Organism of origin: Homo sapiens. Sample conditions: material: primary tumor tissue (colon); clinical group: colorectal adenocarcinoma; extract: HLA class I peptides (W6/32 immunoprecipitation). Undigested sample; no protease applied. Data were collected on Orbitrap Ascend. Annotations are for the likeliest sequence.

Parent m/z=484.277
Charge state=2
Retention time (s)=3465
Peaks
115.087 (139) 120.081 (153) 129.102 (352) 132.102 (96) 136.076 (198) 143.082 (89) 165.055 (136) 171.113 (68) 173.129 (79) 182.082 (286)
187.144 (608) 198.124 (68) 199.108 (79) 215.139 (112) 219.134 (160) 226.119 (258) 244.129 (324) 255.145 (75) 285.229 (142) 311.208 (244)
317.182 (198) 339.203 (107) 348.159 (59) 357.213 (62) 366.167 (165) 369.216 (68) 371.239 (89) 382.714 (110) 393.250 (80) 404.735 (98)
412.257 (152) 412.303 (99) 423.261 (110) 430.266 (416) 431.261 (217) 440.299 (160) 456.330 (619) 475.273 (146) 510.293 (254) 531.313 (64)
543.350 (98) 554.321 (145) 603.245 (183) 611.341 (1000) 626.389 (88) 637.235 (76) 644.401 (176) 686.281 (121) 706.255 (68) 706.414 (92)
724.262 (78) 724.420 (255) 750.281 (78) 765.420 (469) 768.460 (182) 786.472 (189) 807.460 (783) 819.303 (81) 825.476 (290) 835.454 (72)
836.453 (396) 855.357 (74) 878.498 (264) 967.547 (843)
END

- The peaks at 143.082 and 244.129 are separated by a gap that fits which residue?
  Measured gap 101.047 versus residue mass 101.048: a match to threonine (T).

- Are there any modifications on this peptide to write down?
  Negative.

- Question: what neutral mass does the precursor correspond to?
  966.539 Da = 2 × (m/z − 1.00728).

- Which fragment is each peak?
  y1+ 182.082, y3+ 423.261, y4+ 510.293, y5+ 611.341, y6+ 724.420, y7+ 825.476, b2+ 143.082, b3+ 244.129, b4+ 357.213, b8+ 786.472, y6-H2O+ 706.414, y7-H2O+ 807.460, y8-H2O+ 878.498, b3-H2O+ 226.119, b4-H2O+ 339.203, b8-H2O+ 768.460, a2+ 115.087, prec-H2O++ 475.273, prec+ 967.547, int. TSK 317.182, int. LTSK 430.266, Y immonium 136.076

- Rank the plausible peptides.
  AATLTSKLY
P(correct): 99%

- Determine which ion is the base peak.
  That peak, m/z 611.341, is y5+: the last 5 residues (TSKLY), charge 1+.

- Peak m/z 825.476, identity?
  Peak at m/z 825.476, assigned y7+: the last 7 residues (TLTSKLY), charge 1+.

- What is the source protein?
  Cytochrome b-c1 complex subunit 9 (UQCR10, Q9UDW1), residues 3 to 11.